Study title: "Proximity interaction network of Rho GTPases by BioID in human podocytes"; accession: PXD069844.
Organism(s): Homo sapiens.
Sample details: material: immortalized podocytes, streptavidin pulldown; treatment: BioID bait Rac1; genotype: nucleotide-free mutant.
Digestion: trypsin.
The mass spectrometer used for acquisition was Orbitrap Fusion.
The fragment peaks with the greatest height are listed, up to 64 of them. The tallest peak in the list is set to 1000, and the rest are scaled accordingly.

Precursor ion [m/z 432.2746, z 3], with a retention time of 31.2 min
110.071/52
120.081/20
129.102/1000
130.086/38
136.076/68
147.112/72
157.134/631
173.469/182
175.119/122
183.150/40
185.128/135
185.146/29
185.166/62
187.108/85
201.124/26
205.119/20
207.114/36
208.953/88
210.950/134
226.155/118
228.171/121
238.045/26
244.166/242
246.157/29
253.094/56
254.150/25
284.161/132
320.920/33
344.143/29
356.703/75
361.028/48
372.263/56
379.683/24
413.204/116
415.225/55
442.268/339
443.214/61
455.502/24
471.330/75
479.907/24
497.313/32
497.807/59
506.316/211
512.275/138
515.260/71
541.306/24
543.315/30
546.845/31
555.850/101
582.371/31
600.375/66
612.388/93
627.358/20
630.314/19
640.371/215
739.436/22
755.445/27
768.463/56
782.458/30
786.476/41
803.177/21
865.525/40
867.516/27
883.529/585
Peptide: ALVKPK[Carboxymethyl]EVKPK
ID confidence: moderate
Matched peaks: 129.102 = y1-H2O | 130.086 = y1-NH3 | 147.112 = y1 | 157.134 = a2 | 185.128 = b2 | 226.155 = y2-H2O | 228.171 = internal VK | 244.166 = y2 | 284.161 = internal PK[Carboxymethyl] | 372.263 = y3 | 413.204 = internal PK[Carboxymethyl]E | 442.268 = y7^2 | 471.330 = y4 | 497.313 = y8-H2O^2 | 497.807 = y8-NH3^2 | 506.316 = y8^2 | 512.275 = internal PK[Carboxymethyl]EV | 543.315 = internal K[Carboxymethyl]EVK | 546.845 = y9-H2O^2 | 555.850 = y9^2 | 600.375 = y5 | 612.388 = y10^2 | 640.371 = internal PK[Carboxymethyl]EVK | 768.463 = y6-H2O | 786.476 = y6 | 865.525 = y7-H2O | 883.529 = y7